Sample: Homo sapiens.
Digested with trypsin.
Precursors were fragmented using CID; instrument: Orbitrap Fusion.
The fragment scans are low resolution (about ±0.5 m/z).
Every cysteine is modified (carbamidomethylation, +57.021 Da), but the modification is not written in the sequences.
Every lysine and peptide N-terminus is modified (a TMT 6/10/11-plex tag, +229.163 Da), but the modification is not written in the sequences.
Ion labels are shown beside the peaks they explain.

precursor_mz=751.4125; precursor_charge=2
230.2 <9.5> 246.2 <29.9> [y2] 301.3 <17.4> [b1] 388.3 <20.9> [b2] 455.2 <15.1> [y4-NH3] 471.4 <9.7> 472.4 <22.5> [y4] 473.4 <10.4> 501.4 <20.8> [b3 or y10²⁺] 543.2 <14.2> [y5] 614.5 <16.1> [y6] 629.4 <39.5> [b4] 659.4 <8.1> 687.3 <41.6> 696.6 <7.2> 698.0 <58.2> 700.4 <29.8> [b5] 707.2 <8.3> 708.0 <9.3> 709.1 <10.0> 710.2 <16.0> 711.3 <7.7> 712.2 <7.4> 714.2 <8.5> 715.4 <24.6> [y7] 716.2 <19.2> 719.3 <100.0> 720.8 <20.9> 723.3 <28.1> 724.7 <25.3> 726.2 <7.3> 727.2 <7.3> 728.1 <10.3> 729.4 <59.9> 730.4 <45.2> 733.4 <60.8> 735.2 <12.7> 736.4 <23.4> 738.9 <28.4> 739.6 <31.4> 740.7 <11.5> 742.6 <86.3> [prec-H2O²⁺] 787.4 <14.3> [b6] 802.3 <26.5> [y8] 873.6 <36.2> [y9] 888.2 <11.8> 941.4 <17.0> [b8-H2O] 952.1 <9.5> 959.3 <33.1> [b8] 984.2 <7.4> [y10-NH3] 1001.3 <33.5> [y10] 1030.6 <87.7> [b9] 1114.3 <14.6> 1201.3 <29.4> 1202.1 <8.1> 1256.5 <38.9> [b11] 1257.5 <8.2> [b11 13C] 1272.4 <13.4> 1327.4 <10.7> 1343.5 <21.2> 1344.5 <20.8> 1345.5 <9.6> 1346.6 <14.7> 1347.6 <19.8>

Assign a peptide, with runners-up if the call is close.
ASLQASTAAPEAR
Conf.: secure

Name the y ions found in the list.
y2, y4, y5, y6, y7, y8, y9 and y10.

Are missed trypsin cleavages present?
No missed sites.

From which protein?
AMP deaminase 2 (AMPD2, Q01433), residues 21 to 33.